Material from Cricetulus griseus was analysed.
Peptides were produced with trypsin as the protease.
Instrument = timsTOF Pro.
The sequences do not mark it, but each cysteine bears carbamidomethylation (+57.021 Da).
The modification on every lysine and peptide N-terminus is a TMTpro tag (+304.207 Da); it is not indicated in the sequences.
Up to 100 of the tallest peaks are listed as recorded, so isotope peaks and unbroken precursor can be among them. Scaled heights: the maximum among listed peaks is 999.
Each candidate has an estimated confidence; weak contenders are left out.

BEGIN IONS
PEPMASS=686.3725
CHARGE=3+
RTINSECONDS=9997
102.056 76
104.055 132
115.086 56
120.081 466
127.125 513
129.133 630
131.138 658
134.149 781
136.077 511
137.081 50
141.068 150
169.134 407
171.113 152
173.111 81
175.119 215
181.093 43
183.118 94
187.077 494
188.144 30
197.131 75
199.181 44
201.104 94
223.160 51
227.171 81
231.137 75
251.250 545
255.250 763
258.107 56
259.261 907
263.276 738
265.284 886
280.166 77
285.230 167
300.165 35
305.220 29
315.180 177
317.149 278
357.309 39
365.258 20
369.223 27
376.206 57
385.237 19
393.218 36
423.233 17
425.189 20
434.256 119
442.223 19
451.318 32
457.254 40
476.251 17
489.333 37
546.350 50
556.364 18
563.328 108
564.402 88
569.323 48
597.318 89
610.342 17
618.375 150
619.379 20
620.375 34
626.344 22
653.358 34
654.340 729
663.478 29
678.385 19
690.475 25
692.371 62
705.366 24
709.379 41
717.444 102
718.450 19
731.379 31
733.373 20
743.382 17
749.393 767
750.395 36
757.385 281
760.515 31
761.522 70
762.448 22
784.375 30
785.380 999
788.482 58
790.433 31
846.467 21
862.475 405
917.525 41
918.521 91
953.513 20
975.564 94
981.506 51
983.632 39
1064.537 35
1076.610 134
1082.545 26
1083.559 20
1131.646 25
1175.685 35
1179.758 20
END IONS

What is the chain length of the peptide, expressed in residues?
16 amino acid residues.

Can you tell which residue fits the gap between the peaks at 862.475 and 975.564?
The step is 113.089; leucine or isoleucine (L/I) has residue mass 113.084 and matches it.

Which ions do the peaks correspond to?
102.06 immonium E, 104.06 immonium M, 120.08 immonium F, 127.13 reporter, 129.13 reporter, 131.14 reporter, 134.15 reporter, 136.08 immonium Y, 137.08 immonium Y iso1, 175.12 y1, 258.11 int(GEA), 393.22 y3, 423.23 y8-NH3++, 434.26 b1, 563.33 y5, 569.32 a2, 597.32 b2, 626.34 a3, 654.34 b3, 692.37 y6, 731.38 y7-H2O, 749.39 y7, 750.40 y7 iso1, 757.39 a4, 785.38 b4, 862.48 y8, 953.51 a6, 975.56 y9, 981.51 b6, 1064.54 b7-H2O, 1076.61 y10, 1082.55 b7, 1175.69 y11

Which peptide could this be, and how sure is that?
EYGMPVTLIGEAVFAR 99%

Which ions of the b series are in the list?
b1, b2, b3, b4, b6 and b7.

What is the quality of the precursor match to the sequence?
The calculated m/z comes out at 686.3735, for an error of -1.5 ppm.